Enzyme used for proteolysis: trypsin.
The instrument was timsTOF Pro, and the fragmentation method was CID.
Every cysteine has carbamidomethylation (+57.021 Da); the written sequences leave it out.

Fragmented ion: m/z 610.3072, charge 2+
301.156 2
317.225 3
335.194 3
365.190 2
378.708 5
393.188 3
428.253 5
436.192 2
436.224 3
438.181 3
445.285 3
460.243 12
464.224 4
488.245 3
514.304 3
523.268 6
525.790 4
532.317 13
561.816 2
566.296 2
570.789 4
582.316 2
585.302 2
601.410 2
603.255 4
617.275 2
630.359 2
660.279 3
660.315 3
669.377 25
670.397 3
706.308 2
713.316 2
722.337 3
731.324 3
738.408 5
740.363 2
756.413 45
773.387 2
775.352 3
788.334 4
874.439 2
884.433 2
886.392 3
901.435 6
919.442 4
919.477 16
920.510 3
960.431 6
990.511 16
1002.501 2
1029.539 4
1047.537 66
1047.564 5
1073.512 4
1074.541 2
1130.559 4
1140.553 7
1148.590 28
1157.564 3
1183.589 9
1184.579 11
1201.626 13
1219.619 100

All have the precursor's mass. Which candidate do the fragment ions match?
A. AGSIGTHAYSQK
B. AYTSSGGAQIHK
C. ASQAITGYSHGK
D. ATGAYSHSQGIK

D

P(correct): 0.99
Peak labels: p = 1219.619 | y10 = 1047.537 | y7 = 756.413 | y11 = 1148.590 | y6 = 669.377 | y8 = 919.477 | y9 = 990.511 | y5 = 532.317 | y8^2+ = 460.243 | b10 = 960.431 | y7^2+ = 378.708 | y7-H2O = 738.408 | y4-NH3 = 428.253 | b11 = 1073.512 | y10-H2O = 1029.539 | b5 = 464.224 | y5-H2O = 514.304 | b9-NH3 = 886.392 | y4 = 445.285 | y3 = 317.225 | a5 = 436.224 | y6^2+ = 335.194 | b8 = 775.352 | b4 = 301.156